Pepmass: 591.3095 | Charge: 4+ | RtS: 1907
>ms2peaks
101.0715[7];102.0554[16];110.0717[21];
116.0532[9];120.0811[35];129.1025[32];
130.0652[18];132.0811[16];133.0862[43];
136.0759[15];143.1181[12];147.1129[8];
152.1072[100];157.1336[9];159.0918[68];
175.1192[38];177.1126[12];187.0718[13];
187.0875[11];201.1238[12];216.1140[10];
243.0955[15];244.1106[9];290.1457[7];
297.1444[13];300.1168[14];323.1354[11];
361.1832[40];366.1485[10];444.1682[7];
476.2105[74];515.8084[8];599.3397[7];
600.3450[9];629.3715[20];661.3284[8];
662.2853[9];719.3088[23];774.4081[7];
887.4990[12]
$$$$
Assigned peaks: 175.12 [y1 +R], 290.15 [y2 +D], 361.18 [y3 +A], 476.21 [y4 +D], 662.29 [y5 +W], 719.31 [y6 +G], 515.81 [b9^2+], 629.37 [b11^2+ +VQ], 323.14 [y5-NH3^2+], 101.07 [imm. Q], 102.06 [imm. E], 110.07 [imm. H], 159.09 [imm. W]
Interpretation: KIDGLGIK(cr)HVQLSGEGWDADR
Match probability: 70%
Other possibilities: K(cr)IDGLGIKHVQLSGEGWDADR (20%)
Same sequence; the site is what is uncertain.
Protein match: Peptidase B (pepB, P58473) | Location: 50-70

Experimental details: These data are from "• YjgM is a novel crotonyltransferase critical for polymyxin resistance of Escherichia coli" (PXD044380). This one is from Escherichia coli. Experimental condition: material: whole-cell protein; genotype: wild type; extract: crotonyl-lysine peptide enrichment. Protease: trypsin. Measured on Q Exactive (HCD).